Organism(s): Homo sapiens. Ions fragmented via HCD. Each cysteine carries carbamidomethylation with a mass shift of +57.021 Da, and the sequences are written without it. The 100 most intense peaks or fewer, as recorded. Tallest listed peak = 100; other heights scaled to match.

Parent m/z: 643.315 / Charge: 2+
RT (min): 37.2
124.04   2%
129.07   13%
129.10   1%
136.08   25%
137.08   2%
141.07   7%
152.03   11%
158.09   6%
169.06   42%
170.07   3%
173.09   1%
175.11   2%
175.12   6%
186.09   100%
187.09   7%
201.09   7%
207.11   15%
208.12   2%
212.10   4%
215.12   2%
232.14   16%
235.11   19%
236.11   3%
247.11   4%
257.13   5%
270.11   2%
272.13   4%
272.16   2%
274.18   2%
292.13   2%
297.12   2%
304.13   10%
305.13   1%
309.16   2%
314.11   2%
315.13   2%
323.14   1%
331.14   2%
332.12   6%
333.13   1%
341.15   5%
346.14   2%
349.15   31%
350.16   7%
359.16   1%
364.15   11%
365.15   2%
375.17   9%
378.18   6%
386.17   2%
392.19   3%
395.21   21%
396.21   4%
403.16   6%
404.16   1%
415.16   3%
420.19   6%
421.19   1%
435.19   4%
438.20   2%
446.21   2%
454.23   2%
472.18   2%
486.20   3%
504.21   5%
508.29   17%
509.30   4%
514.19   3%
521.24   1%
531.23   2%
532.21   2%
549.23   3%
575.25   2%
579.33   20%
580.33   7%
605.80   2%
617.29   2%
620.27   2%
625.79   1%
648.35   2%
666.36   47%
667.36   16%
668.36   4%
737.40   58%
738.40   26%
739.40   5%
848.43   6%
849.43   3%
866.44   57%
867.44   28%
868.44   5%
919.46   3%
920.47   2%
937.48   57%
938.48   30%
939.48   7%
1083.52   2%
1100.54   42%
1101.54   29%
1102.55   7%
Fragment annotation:
- y1 +R, 175.12
- y2 +G, 232.14
- y3 +Y, 395.21
- y4 +L, 508.29
- y5 +A, 579.33
- y6 +S, 666.36
- y7 +A, 737.40
- y8 +E, 866.44
- y9 +A, 937.48
- y10 +Y, 1100.54
- b2 +GQ, 186.09
- b3 +Y, 349.15
- b4 +A, 420.19
- b5 +E, 549.23
- b6 +A, 620.27
- y2-NH3, 215.12
- y3-NH3, 378.18
- y6-H2O, 648.35
- y8-H2O, 848.43
- y9-H2O, 919.46
- y10-NH3, 1083.52
- y11-H2O++, 605.80
- b2-NH3, 169.06
- b3-H2O, 331.14
- b3-NH3, 332.12
- b4-NH3, 403.16
- b5-H2O, 531.23
- a2, 158.09
- a4, 392.19
- a5, 521.24
- internal AE-CO, 173.09
- internal AE, 201.09
- internal YA-CO, 207.11
- internal YA, 235.11
- internal AEA, 272.13
- internal SAL, 272.16
- internal QY, 292.13
- internal YAE-H2O, 346.14
- internal AEAS, 359.16
- internal YAE, 364.15
- imm(Y), 136.08
- imm(Y) isotope, 137.08
- b2-NH3 isotope, 170.07
- b2 isotope, 187.09
- internal YA-CO isotope, 208.12
- internal YA isotope, 236.11
- b3-NH3 isotope, 333.13
- b3 isotope, 350.16
- internal YAE isotope, 365.15
- y3 isotope, 396.21
- b4-NH3 isotope, 404.16
- b4 isotope, 421.19
- y5 isotope, 580.33
- y6 isotope, 667.36
- y6 2nd isotope, 668.36
- y7 isotope, 738.40
- y7 2nd isotope, 739.40
- y8-H2O isotope, 849.43
- y8 isotope, 867.44
- y8 2nd isotope, 868.44
- y9-H2O isotope, 920.47
- y9 isotope, 938.48
- y9 2nd isotope, 939.48
- y10 isotope, 1101.54
- y10 2nd isotope, 1102.55
ID: GQYAEASALYGR (confidence 0.99)
Mods: none | Formula: C56H84N16O19 | Bonds covered: 10 of 11 | From protein: Mitochondrial import receptor subunit TOM34 (TOMM34, Q15785) | Location: 23-34 | Order not shown by the fragments: G1-Q2